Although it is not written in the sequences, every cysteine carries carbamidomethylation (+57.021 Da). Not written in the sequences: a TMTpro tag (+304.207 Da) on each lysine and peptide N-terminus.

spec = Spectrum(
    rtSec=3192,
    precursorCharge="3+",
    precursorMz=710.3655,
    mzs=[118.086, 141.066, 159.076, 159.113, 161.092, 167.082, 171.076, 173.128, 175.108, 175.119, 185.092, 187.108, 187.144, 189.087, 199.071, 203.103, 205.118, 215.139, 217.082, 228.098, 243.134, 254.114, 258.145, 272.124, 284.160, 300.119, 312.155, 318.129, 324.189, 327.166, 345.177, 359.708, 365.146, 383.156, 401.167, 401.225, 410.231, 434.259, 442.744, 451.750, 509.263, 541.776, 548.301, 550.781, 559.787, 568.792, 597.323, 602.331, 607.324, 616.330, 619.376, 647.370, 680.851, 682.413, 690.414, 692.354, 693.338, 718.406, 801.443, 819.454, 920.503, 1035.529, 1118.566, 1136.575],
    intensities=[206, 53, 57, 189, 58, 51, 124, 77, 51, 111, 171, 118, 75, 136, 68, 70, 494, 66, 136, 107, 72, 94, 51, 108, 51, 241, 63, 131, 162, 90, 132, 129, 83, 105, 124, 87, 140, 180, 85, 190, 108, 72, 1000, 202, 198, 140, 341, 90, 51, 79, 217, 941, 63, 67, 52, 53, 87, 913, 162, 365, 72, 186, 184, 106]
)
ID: ENVATTDTLESTTVGTSV (confidence 99%)
Chemical formula: C82[13C]7H150N20[15N]2O37; Monoisotopic mass: 2128.0708 Da; Precursor error: +1.8 ppm; Intensity explained: 66%; Backbone bonds with an ion: 10 of 17; Taxon: Homo sapiens; Order not shown by the fragments: L9-T16
Interpreted peaks: 118.086 (y1), 141.066 (int. GT-H2O), 159.076 (int. GT), 161.092 (int. ST-CO), 171.076 (int. ST-H2O), 175.108 (int. TT-CO), 185.092 (int. TT-H2O), 187.108 (y2-H2O), 187.144 (int. TL-CO), 189.087 (int. ST), 199.071 (int. TD-H2O), 203.103 (int. TT), 205.118 (y2), 215.139 (int. TL), 217.082 (int. TD), 243.134 (int. LE), 258.145 (int. TVG), 300.119 (int. TTD-H2O), 318.129 (int. TTD), 345.177 (y4-H2O), 434.259 (b1), 548.301 (b2), 619.376 (a3), 647.370 (b3), 690.414 (a4), 718.406 (b4), 801.443 (b5-H2O), 819.454 (b5), 920.503 (b6), 1035.529 (b7), 1118.566 (b8-H2O), 1136.575 (b8)

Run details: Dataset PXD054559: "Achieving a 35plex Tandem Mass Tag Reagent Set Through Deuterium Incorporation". Taxon: Homo sapiens. Sample conditions: material: cells. The peptides come from proteins digested with trypsin. The fragments were produced by HCD.